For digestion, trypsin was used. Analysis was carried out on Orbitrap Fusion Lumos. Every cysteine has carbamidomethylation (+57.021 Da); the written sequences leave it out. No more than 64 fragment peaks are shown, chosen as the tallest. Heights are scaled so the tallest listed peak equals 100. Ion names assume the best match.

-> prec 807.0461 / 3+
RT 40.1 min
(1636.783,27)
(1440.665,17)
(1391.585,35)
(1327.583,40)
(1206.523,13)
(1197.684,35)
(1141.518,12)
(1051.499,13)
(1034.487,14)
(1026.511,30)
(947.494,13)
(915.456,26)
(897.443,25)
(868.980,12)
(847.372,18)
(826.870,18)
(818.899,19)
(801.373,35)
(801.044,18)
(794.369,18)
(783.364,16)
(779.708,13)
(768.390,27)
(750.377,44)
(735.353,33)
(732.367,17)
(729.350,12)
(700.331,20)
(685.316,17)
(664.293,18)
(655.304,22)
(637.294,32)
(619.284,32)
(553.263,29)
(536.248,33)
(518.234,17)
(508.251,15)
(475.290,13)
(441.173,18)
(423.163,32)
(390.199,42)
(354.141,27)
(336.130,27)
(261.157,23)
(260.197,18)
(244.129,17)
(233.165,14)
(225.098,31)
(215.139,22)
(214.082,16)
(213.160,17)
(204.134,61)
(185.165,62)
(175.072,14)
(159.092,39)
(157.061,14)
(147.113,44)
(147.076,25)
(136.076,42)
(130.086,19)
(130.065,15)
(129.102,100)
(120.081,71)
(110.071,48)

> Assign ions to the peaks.
110.07 -> H immonium, 120.08 -> F immonium, 129.10 -> y1-H2O, 130.09 -> y1-NH3, 136.08 -> Y immonium, 147.11 -> y1, 204.13 -> y2, 215.14 -> internal IT, 225.10 -> internal SH, 244.13 -> internal DK, 336.13 -> b3-H2O, 354.14 -> b3, 390.20 -> y4, 423.16 -> b4-H2O, 441.17 -> b4, 475.29 -> internal ITIF, 536.25 -> b5-H2O, 553.26 -> y5, 637.29 -> b6-H2O, 655.30 -> b6, 700.33 -> y6, 750.38 -> b7-H2O, 768.39 -> b7, 783.36 -> y7-CH4SO, 801.04 -> precursor-H2O+++, 801.37 -> precursor-NH3+++, 847.37 -> y7, 897.44 -> b8-H2O, 915.46 -> b8, 1141.52 -> y10-CH4SO, 1327.58 -> y12-CH4SO, 1391.59 -> y12, 1440.67 -> y13-CH4SO

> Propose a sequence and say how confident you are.
ESHSITIFIGEDDKM[Oxidation]FYGEGK [confident]

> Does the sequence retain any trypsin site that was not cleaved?
The count is 1, after K14.

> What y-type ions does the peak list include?
y1, y2, y4, y5, y6, y7 and y12.

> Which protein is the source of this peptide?
Biopolymer transporter ExbD (CTM50_06350, A0A2D3NBG0), residues 65 to 85; the same sequence is also encoded elsewhere (other genes: 6).

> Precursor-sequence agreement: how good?
Error +4.8 ppm vs. calculated m/z 807.0423.